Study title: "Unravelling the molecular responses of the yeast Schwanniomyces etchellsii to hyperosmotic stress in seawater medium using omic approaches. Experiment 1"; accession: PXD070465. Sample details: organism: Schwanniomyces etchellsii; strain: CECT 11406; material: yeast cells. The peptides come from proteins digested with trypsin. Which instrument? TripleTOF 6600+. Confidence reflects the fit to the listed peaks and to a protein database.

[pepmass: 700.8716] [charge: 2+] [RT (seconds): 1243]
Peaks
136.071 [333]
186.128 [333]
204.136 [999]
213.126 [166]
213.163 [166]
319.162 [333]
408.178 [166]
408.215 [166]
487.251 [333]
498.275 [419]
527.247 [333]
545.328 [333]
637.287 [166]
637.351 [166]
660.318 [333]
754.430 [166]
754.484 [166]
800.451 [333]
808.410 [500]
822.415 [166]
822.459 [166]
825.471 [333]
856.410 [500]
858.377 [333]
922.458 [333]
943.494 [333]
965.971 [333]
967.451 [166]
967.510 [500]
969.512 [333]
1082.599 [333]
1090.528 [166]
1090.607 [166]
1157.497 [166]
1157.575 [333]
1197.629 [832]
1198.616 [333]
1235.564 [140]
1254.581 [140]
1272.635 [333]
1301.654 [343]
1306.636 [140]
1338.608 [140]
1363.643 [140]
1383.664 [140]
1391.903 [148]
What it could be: {"RLEINDDILDGK": "90%"}
Modifications: none; Precursor error: -1.5 ppm; Intensity explained: 30%; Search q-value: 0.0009; Order taken from the database: R1-D7, G11-K12
Peaks accounted for: 186.128 y_2-H2O; 204.136 y_2; 319.162 y_3; 545.328 y_5; 856.410 b_7; 969.512 b_8; 1082.599 b_9; 1197.629 b_10